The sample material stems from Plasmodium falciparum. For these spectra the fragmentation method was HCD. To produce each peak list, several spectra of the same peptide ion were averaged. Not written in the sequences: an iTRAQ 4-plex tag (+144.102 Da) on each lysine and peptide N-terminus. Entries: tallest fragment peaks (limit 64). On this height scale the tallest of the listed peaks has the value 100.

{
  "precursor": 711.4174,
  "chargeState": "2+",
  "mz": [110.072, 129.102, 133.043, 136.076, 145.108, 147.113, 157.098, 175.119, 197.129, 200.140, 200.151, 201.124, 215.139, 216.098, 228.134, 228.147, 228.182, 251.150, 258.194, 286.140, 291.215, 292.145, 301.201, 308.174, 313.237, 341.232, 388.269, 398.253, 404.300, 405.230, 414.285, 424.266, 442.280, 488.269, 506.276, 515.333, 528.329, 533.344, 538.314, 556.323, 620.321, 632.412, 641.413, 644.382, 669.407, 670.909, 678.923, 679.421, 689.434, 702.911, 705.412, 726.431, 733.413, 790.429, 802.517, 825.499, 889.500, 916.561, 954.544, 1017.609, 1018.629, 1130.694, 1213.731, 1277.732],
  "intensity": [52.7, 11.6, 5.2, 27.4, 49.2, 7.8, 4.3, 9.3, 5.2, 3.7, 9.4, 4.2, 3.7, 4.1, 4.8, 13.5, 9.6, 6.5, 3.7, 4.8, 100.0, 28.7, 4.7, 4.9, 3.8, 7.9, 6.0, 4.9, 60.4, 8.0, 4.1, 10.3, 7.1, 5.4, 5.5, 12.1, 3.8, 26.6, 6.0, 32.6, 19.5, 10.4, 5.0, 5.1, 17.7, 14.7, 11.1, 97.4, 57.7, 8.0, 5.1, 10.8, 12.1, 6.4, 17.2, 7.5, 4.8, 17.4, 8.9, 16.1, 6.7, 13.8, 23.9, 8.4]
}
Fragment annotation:
y1 291.215
parent-CH4SO^2 679.421
y2 404.300
y5 689.434
whole tag 145.108
b4-CH4SO 556.323
b1 292.145
y3 533.344
b4 620.321
b5-CH4SO 669.407
y7 916.561
y6 802.517
y8 1017.609
y9 1130.694
y3-H2O 515.333
b5 733.413
int. GV-CO 129.102
b6-CH4SO 726.431
y4 632.412
b8-CH4SO 954.544
parent-NH3^2 702.911
b2 405.230
b2-CH4SO 341.232
b7-CH4SO 825.499
b3-CH4SO 442.280
y8 iso1 1018.629
b6 790.429
b3 506.276
b3-H2O 488.269
int. LT-H2O 197.129
a5 705.412
int. NI 228.134
int. GVE 286.140
b7 889.500
int. GV 157.098
int. TN 216.098
int. LT 215.139
int. NI-CO 200.140
First choice: M(ox)LTNIGVELK
How sure: very strong, 99%
Other possibilities: none in contention
Mods: oxidation on M1; Formula: C57[13C]6H112N14[15N]2O18S; Intensity explained: 73%; Cleavages seen: 9 of 9; Order not shown by the fragments: none